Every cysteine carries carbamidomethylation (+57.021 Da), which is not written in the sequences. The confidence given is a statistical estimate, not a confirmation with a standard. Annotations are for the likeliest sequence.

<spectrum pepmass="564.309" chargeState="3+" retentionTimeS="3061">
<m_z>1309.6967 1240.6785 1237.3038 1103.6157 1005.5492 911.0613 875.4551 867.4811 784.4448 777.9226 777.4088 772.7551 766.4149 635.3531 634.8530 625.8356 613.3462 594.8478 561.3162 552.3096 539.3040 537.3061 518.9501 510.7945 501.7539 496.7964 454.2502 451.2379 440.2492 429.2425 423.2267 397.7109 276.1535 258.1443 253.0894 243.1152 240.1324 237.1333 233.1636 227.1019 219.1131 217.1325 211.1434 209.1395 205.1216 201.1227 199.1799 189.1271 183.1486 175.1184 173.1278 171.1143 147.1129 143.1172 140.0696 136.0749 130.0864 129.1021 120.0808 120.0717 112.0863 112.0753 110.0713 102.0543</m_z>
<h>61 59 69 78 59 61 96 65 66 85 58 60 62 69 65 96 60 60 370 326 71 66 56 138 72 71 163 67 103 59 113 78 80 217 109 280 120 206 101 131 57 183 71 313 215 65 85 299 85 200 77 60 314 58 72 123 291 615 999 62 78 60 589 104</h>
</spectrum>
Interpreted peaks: imm. E at 102.0543 | imm. H at 110.0713 | imm. R-NH3 at 112.0863 | imm. F at 120.0808 | y(1)-H2O at 129.1021 | y(1)-NH3 at 130.0864 | y(1) at 147.1129 | a(2) at 209.1395 | b(2) at 237.1333 | y(2)-H2O at 258.1443 | y(2) at 276.1535 | b(6)(2+) at 397.7109 | y(3) at 423.2267 | y(7)-H2O(2+) at 440.2492 | b(7)(2+) at 454.2502 | b(8)(2+) at 510.7945 | b(9)-H2O(2+) at 552.3096 | b(9)(2+) at 561.3162 | b(10)-H2O(2+) at 625.8356 | b(10)(2+) at 634.8530 | b(10)(2+) 13C at 635.3531 | y(6)-H2O at 766.4149 | b(9)-H2O at 1103.6157
Proposed peptide: HVCLRQLLTFFEK - 99%
Monoisotopic mass: 1689.9025 Da
Explained intensity: 59%
Observed mass: 1689.905 Da
Order taken from the database: H1-V2, C3-Q6

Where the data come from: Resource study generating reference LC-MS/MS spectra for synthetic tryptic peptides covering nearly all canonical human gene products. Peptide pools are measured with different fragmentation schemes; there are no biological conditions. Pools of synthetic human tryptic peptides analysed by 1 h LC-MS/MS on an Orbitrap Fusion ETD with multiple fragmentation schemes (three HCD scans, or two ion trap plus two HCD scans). Sample details: run type: standard. Fragmentation = HCD. The sample consists of synthetic peptides.